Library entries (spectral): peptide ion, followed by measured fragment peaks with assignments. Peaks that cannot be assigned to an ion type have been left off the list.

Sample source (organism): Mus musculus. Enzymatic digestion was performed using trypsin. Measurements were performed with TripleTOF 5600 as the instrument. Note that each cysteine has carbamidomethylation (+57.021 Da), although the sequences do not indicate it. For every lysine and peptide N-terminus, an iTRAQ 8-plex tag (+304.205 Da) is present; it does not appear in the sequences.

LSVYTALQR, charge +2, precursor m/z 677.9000
136.075 3 imm. Y
175.118 13 y1
286.151 6 y2-NH3
305.209 5 cleaved tag
390.299 4 a1
399.236 3 y3-NH3
416.259 2 y3
418.293 19 b1
487.299 6 y4
487.319 4 b2-H2O
505.327 7 b2
586.376 2 b3-H2O
588.347 6 y5
604.396 4 b3
751.409 12 y6
767.457 4 b4
850.487 9 y7
868.510 2 b5
921.539 2 b6-H2O
937.506 43 y8
939.534 5 b6
1052.621 2 b7
1354.788 100 precursor
Confidence: 99%

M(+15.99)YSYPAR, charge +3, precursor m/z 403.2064
136.075 100 imm. Y
158.093 10 y1-NH3
169.098 10 int PA
175.119 42 y1
229.129 13 y2-NH3
246.157 11 y2
261.124 5 int YP
305.211 21 cleaved tag
325.198 5 y3-H2O
326.183 31 y3-NH3
343.209 56 y3
452.248 4 b1
489.247 7 y4-NH3
506.273 21 y4
551.313 4 b2-CH4SO
593.295 11 y5
615.301 4 b2
738.351 4 y6-H2O
756.362 17 y6
Confidence: 99%